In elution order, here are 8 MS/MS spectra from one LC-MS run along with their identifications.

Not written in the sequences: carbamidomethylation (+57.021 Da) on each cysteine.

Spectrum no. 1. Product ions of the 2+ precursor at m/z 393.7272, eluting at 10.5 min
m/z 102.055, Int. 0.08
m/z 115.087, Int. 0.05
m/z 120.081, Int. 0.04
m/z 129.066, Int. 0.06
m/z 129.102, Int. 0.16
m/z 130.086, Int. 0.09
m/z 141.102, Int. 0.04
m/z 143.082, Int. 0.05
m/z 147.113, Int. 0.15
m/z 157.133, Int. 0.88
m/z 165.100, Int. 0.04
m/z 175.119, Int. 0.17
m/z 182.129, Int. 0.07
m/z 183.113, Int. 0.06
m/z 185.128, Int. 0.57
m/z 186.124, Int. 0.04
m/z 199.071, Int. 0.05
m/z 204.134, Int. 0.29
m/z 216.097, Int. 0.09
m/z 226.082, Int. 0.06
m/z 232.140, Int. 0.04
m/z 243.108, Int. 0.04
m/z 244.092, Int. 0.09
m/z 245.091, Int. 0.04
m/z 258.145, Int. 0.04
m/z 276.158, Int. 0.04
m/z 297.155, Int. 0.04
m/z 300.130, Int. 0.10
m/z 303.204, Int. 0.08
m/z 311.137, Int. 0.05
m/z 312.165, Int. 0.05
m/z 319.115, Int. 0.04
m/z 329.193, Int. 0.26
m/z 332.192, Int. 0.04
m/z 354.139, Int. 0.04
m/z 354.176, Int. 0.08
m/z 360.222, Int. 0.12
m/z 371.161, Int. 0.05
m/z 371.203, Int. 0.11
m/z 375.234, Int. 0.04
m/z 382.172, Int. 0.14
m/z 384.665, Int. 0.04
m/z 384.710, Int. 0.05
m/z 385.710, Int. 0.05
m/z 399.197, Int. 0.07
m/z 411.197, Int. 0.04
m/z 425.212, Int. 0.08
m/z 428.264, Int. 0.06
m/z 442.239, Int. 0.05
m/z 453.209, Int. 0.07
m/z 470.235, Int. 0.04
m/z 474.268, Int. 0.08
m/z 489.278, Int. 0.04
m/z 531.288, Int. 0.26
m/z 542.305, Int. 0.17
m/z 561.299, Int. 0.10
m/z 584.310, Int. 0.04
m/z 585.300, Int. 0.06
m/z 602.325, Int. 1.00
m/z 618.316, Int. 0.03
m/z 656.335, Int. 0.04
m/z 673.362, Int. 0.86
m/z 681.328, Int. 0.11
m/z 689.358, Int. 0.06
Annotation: 147.113 y1 +K, 204.134 y2 +G, 303.204 y3 +V, 360.222 y4 +G, 474.268 y5 +N, 531.288 y6 +G, 602.325 y7 +A, 673.362 y8 +A, 185.128 b2 +IA, 129.102 y1-H2O, 130.086 y1-NH3, 186.124 y2-H2O, 585.300 y7-NH3, 656.335 y8-NH3, 157.133 a2, 115.087 int. AA-CO, 129.066 int. AG, 143.082 int. AA, 243.108 int. AGN, 300.130 int. AGNG
Interpretation: IAAGNGVGK (confidence 99%)
Species: Marchantia polymorpha
Order not fixed by the main ion series: none

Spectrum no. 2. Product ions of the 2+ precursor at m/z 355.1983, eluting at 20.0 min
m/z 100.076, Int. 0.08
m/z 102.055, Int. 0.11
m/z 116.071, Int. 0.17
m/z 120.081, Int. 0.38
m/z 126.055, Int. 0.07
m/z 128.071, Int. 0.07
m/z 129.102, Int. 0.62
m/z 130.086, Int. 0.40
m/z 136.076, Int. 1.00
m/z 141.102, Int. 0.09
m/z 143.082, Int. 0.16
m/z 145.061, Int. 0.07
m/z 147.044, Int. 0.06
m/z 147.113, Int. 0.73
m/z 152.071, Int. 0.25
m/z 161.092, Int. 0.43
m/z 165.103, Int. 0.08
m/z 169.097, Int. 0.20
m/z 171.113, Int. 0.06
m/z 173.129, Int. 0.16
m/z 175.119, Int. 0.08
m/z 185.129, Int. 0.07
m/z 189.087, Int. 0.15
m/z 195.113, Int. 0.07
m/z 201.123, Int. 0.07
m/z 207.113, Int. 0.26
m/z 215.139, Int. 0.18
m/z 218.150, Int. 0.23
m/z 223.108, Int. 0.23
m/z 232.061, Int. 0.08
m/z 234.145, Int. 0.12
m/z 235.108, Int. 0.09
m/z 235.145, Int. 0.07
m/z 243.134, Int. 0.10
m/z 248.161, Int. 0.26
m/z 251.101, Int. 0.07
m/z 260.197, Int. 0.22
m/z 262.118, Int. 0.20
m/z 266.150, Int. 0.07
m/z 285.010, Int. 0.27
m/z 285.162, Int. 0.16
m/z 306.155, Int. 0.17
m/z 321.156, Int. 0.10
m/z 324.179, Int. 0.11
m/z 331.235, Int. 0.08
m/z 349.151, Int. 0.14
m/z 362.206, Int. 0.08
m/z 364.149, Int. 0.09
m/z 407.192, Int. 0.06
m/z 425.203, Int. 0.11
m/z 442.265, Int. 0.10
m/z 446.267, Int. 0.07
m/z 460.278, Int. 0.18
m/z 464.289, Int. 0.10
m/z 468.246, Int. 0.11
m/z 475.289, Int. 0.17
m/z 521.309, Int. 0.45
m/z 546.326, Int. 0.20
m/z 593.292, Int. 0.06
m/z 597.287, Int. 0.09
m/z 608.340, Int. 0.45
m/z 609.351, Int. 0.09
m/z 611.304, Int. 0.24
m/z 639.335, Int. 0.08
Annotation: 147.113 y1 +K, 260.197 y2 +I, 464.289 y4 +GF, 521.309 y5 +G, 608.340 y6 +S, 189.087 b2 +TS, 129.102 y1-H2O, 130.086 y1-NH3, 161.092 a2, 262.118 int. GGF, 349.151 int. SGGF, 120.081 imm(F)
Interpretation: TSGGFIK (confidence 99%)
Species: Marchantia polymorpha
Order not fixed by the main ion series: G4-F5

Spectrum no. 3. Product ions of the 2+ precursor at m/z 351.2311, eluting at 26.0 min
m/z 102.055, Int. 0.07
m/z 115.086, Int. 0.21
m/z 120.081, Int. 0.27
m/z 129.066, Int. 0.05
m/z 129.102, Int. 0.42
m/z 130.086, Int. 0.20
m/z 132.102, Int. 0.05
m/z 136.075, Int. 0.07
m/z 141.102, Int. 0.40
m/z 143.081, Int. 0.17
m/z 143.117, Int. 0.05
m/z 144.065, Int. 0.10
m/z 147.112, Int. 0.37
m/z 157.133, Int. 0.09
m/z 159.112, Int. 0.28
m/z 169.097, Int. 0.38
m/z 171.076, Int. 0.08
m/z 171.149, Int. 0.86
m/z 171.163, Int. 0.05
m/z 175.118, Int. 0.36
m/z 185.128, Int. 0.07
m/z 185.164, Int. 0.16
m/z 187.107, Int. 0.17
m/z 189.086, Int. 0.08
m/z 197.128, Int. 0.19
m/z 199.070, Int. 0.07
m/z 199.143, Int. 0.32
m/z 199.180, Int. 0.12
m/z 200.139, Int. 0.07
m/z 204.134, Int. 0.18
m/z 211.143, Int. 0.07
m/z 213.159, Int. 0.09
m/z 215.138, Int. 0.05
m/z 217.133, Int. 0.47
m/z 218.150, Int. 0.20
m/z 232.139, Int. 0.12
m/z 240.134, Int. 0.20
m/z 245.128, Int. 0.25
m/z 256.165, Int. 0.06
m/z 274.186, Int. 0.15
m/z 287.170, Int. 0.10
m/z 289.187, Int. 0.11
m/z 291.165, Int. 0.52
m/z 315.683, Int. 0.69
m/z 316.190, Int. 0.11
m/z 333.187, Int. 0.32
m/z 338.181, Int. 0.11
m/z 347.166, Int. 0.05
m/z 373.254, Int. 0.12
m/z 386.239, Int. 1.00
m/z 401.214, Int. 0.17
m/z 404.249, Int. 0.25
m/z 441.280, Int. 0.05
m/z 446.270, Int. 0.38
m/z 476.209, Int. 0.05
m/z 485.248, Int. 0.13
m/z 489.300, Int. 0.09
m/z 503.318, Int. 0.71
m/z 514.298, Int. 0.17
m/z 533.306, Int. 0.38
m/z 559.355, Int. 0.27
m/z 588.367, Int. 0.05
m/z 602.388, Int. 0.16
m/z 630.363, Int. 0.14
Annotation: 147.112 y1 +K, 204.134 y2 +G, 291.165 y3 +S, 404.249 y4 +L, 503.318 y5 +V, 602.388 y6 +V, 199.143 b2 +VV, 129.102 y1-H2O, 130.086 y1-NH3, 187.107 y2-NH3, 386.239 y4-H2O, 171.149 a2
Interpretation: VVVLSGK (confidence 99%)
Species: Marchantia polymorpha
Order not fixed by the main ion series: none

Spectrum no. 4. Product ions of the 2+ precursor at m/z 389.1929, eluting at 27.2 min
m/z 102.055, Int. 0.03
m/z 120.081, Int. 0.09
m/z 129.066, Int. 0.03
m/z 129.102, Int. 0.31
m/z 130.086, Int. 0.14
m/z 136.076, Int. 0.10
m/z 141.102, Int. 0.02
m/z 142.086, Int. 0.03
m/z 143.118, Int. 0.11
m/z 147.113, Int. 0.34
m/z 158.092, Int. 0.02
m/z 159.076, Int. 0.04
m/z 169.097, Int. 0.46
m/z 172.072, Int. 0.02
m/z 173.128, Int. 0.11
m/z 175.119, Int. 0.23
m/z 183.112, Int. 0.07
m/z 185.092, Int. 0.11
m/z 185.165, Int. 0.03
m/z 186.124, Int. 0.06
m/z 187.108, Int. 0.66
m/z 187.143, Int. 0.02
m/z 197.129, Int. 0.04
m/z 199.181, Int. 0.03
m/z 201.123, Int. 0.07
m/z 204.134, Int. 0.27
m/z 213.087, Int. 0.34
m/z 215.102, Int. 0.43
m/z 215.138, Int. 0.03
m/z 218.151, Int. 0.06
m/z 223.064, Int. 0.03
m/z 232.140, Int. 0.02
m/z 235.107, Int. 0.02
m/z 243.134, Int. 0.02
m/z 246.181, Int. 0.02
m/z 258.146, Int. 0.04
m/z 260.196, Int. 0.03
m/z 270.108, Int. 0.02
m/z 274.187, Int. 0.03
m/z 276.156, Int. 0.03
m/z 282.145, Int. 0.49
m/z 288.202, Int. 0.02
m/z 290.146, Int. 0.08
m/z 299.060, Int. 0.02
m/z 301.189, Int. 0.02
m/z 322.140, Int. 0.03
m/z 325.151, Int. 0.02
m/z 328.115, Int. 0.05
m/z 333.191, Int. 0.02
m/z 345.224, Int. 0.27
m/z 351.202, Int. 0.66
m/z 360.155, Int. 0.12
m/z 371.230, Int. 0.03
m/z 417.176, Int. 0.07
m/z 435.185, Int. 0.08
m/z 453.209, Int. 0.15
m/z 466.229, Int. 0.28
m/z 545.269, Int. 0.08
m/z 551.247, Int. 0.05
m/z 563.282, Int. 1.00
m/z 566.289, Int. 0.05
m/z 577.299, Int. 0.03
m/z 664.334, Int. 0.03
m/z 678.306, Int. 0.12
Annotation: 147.113 y1 +K, 204.134 y2 +G, 351.202 y3 +F, 466.229 y4 +D, 563.282 y5 +P, 282.145 y5++, 678.306 y6 +D, 215.102 b2 +VD, 129.102 y1-H2O, 130.086 y1-NH3, 186.124 y2-H2O, 333.191 y3-H2O, 545.269 y5-H2O, 187.108 a2, 185.092 int. DP-CO, 213.087 int. DP, 328.115 int. DPD, 360.155 int. PDF, 417.176 int. PDFG, 120.081 imm(F)
Interpretation: VDPDFGK (confidence 99%)
Order not fixed by the main ion series: none

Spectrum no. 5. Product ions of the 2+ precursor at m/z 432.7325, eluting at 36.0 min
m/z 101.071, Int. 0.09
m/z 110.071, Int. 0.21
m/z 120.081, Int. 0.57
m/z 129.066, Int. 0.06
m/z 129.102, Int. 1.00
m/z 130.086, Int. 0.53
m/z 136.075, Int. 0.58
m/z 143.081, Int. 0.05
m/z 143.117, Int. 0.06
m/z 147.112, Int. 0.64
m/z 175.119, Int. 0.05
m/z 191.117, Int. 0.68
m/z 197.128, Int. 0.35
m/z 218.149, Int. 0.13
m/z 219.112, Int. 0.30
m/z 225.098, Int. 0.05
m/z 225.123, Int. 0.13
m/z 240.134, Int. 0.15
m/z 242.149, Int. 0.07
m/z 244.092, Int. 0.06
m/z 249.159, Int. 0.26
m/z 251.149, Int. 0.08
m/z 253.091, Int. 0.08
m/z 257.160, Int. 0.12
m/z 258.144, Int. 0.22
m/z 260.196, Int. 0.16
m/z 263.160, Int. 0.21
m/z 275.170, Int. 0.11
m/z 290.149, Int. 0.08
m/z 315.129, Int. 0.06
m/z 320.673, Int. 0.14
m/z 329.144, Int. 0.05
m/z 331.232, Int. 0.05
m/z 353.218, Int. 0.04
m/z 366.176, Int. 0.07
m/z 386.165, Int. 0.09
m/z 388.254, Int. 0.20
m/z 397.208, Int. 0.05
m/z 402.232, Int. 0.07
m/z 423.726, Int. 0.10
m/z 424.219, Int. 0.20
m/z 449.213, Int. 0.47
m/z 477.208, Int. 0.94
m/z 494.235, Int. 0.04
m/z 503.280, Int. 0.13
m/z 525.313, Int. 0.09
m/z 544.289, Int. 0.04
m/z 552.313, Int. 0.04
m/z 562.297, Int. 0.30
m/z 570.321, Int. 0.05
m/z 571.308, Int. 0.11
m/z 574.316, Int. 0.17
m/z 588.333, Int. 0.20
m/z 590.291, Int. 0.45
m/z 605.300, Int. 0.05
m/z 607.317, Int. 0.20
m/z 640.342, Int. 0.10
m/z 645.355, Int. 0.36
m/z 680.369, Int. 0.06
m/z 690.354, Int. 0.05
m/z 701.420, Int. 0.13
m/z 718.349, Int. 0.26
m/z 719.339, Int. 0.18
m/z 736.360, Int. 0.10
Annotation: 147.112 y1 +K, 275.170 y2 +Q, 388.254 y3 +L, 525.313 y4 +H, 263.160 y4++, 640.342 y5 +D, 320.673 y5++, 225.123 b2 +[Gln->pyro-Glu]-QL, 477.208 b4 +DH, 590.291 b5 +L, 718.349 b6 +Q, 129.102 y1-H2O, 130.086 y1-NH3, 257.160 y2-H2O, 258.144 y2-NH3, 197.128 a2, 449.213 a4, 562.297 a5, 690.354 a6, 423.726 precursor-H2O++, 424.219 precursor-NH3++, 366.176 int. LDH, 494.235 int. DHLQ, 101.071 imm(Q), 110.071 imm(H)
Interpretation: [Gln->pyro-Glu]-QLDHLQK (confidence 99%)
Species: Marchantia polymorpha
Order not fixed by the main ion series: Q1-L2

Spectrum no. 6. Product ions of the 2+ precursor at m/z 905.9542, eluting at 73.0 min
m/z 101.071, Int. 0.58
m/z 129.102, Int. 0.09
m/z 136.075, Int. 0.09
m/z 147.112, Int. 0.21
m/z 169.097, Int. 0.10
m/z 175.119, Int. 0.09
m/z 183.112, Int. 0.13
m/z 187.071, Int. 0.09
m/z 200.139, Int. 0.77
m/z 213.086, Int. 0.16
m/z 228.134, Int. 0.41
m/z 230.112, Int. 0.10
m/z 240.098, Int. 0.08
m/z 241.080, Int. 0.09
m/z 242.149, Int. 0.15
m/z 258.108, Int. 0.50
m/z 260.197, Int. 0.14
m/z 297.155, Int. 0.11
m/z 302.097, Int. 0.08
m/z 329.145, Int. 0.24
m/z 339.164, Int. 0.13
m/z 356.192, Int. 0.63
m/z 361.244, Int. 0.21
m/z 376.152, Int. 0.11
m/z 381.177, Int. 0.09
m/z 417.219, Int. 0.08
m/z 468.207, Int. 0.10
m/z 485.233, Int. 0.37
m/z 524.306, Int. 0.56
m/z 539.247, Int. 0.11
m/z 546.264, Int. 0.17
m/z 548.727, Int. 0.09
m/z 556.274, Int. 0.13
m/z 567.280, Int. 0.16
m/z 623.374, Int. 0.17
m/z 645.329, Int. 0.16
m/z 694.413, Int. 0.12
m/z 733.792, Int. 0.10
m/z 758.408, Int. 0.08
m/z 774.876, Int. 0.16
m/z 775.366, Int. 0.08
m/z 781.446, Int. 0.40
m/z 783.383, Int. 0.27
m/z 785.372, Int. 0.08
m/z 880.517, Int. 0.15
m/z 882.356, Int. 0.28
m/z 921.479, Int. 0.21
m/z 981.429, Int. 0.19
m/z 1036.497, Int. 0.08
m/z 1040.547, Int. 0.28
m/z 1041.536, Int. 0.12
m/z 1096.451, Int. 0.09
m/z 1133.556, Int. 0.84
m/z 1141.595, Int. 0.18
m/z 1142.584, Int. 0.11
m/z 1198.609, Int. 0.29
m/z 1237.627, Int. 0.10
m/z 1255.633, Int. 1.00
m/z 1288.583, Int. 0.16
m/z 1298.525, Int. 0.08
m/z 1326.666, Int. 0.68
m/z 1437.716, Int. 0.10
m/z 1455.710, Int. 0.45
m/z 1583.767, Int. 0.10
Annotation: 147.112 y1 +K, 260.197 y2 +L, 361.244 y3 +T, 524.306 y4 +Y, 623.374 y5 +V, 694.413 y6 +A, 781.446 y7 +S, 880.517 y8 +V, 1040.547 y9 +C, 1141.595 y10 +T, 1198.609 y11 +G, 1255.633 y12 +G, 1326.666 y13 +A, 1455.710 y14 +E, 1583.767 y15 +Q, 228.134 b2 +NL, 356.192 b3 +Q, 485.233 b4 +E, 556.274 b5 +A, 129.102 y1-H2O, 1237.627 y12-H2O, 783.383 y15-H2O++, 339.164 b3-NH3, 468.207 b4-NH3, 539.247 b5-NH3, 200.139 a2, 230.112 int. QE-CO, 240.098 int. QE-H2O, 242.149 int. LQ, 258.108 int. QE, 329.145 int. QEA, 101.071 imm(Q), 136.075 imm(Y)
Interpretation: NLQEAGGTCVSAVYTLK (confidence 99%)
Order not fixed by the main ion series: N1-L2

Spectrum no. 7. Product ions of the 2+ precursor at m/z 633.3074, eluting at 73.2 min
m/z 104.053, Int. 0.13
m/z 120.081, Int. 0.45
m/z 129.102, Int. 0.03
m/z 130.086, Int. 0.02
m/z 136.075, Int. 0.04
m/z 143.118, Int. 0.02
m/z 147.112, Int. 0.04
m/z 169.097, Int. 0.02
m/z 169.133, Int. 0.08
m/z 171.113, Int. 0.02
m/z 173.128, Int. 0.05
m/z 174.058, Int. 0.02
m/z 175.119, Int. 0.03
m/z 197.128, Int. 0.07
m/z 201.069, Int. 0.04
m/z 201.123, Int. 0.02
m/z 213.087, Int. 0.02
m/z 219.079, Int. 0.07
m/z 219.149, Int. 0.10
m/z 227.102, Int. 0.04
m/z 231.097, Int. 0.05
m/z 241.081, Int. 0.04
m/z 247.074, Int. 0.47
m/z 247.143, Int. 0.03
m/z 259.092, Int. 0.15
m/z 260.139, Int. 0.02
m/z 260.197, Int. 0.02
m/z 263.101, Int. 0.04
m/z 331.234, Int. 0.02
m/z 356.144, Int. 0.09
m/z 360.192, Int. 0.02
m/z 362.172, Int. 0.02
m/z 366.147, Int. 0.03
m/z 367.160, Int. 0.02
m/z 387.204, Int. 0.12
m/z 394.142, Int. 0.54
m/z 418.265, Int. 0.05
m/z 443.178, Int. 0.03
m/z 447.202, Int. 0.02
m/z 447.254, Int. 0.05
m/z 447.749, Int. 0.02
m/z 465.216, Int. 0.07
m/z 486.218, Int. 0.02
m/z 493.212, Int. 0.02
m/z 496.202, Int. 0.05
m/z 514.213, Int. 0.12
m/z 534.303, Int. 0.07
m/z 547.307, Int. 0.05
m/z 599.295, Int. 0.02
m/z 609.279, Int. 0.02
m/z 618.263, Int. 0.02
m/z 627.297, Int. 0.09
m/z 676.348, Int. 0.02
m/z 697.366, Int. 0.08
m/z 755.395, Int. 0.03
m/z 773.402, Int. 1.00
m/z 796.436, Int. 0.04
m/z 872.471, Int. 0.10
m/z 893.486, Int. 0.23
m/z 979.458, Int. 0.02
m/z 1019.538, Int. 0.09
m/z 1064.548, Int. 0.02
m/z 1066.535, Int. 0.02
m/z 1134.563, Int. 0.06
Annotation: 147.112 y1 +K, 260.197 y2 +I, 331.234 y3 +A, 418.265 y4 +S, 547.307 y5 +E, 676.348 y6 +E, 773.402 y7 +P, 387.204 y7++, 872.471 y8 +V, 1019.538 y9 +F, 1134.563 y10 +D, 247.074 b2 +MD, 394.142 b3 +F, 493.212 b4 +V, 129.102 y1-H2O, 130.086 y1-NH3, 755.395 y7-H2O, 219.079 a2, 366.147 a3, 465.216 a4, 169.133 int. VP-CO, 197.128 int. VP, 219.149 int. FV-CO, 227.102 int. PE, 247.143 int. FV, 263.101 int. DF, 356.144 int. PEE, 362.172 int. DFV, 443.178 int. PEES, 514.213 int. PEESA, 627.297 int. PEESAI, 104.053 imm(M), 120.081 imm(F)
Interpretation: MDFVPEESAIK (confidence 99%)
Species: Marchantia polymorpha
Order not fixed by the main ion series: none
Probable co-eluting peptide: EEIPVYPVYR/2 at m/z 632.83, with 175.119 y1, 259.092 b2, 534.303 y4, 697.366 y5, 796.436 y6, 893.486 y7

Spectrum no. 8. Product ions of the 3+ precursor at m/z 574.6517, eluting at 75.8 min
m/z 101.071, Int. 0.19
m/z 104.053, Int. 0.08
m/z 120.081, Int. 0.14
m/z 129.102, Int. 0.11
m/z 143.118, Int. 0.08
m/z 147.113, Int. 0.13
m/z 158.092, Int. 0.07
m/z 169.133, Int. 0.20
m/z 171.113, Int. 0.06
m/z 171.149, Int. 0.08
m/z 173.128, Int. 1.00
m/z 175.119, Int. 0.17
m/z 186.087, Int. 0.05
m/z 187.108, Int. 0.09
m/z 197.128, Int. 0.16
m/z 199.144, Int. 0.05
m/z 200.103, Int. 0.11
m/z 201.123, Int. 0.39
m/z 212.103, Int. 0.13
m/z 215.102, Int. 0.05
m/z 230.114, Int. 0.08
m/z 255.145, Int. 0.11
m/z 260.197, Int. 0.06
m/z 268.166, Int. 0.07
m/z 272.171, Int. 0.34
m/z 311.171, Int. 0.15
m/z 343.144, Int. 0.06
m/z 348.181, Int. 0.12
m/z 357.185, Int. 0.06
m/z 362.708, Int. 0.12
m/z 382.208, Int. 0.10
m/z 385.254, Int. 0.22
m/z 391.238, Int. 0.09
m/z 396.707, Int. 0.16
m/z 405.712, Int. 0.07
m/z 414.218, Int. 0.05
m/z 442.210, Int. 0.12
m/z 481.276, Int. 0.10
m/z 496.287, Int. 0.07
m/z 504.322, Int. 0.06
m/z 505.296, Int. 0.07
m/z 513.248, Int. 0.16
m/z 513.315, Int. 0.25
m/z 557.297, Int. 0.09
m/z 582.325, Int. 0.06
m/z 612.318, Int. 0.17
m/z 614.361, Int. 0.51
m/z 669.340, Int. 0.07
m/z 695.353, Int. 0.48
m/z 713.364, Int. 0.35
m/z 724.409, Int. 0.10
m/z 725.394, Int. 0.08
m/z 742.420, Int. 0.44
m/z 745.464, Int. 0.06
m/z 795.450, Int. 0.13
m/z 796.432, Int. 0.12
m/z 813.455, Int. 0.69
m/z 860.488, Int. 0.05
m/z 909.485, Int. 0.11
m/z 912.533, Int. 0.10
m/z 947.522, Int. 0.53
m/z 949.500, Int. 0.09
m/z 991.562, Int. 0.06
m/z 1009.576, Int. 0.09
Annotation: 175.119 y1 +R, 272.171 y2 +P, 385.254 y3 +L, 513.315 y4 +Q, 614.361 y5 +T, 742.420 y6 +Q, 813.455 y7 +A, 912.533 y8 +V, 1009.576 y9 +P, 505.296 y9++, 343.144 b3 +MPN, 442.210 b4 +V, 513.248 b5 +A, 612.318 b6 +V, 713.364 b7 +T, 909.485 b9 +PV, 158.092 y1-NH3, 255.145 y2-NH3, 496.287 y4-NH3, 724.409 y6-H2O, 725.394 y6-NH3, 362.708 y6-H2O++, 795.450 y7-H2O, 796.432 y7-NH3, 991.562 y9-H2O, 695.353 b7-H2O, 414.218 a4, 143.118 int. VA-CO, 169.133 int. PV-CO, 171.113 int. VA, 197.128 int. PV, 200.103 int. AQ, 212.103 int. PN, 230.114 int. QT, 268.166 int. PVA, 311.171 int. PNV, 382.208 int. PNVA, 481.276 int. PNVAV, 582.325 int. PNVAVT, 101.071 imm(Q), 104.053 imm(M)
Interpretation: MPNVAVTPVAQTQLPR (confidence 98%)
Species: Marchantia polymorpha
Order not fixed by the main ion series: M1-N3
Probable co-eluting peptide: TVSDAAVLMLK/2 at m/z 574.33, with 147.113 y1, 201.123 b2, 260.197 y2, 391.238 y3, 504.322 y4, 745.464 y7, 860.488 y8, 947.522 y9

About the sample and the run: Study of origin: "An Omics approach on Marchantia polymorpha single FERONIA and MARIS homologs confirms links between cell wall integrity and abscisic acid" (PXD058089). The sample was obtained from Marchantia polymorpha. Thalli with rhizoids ground, urea/DTT extraction, chloroform-methanol precipitation, trypsin digest; pooled library SCX StageTip fractionation; EASY-nLC 1200 C18 nanoLC, Q Exactive Plus, data-dependent Top15 HCD. Proteins were digested with trypsin. Fragment spectra were generated by HCD and measured on Q Exactive Plus.